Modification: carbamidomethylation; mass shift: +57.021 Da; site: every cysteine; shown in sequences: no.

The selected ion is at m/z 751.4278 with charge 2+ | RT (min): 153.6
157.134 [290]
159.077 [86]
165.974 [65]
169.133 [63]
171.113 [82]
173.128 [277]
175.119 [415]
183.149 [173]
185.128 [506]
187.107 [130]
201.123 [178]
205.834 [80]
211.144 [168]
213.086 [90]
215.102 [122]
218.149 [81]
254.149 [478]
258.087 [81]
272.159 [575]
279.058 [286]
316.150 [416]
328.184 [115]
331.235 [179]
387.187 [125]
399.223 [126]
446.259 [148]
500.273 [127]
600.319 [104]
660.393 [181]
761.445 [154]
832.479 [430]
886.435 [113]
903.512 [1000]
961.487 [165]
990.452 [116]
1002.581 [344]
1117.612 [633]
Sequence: LASLDVAATTLDLAK
Match confidence: 99%
Molecular formula: C66H116N16O23
Calculated monoisotopic mass: 1500.8399 Da
Error: +0.7 ppm
Cleavages seen: 11 of 14
Protein match: DUF748 domain-containing protein (PA4735, Q9HV64)
Residues: 286-300
Organism: Pseudomonas aeruginosa
Neutral mass: 1500.841 Da
Assigned peaks:
* 157.134 = a2
* 159.077 = internal-AS
* 171.113 = internal-VA
* 185.128 = b2
* 187.107 = internal-DV-CO
* 201.123 = y2-NH3
* 215.102 = internal-DV
* 218.149 = y2
* 254.149 = b3-H2O
* 272.159 = b3
* 316.150 = internal-SLD
* 328.184 = internal-LDV
* 331.235 = y3
* 387.187 = internal-ASLD
* 399.223 = internal-LDVA
* 446.259 = y4
* 500.273 = b5
* 660.393 = y6
* 761.445 = y7
* 832.479 = y8
* 903.512 = y9
* 1002.581 = y10
* 1117.612 = y11

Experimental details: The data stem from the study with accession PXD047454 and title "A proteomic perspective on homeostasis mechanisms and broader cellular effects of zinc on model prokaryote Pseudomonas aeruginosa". The sample under study is from Pseudomonas aeruginosa PAO1. Sample details: material: cells; medium: M9 minimal medium; time: 16 h (mid-log phase). Digestion enzyme: trypsin. Spectrometer: Q Exactive.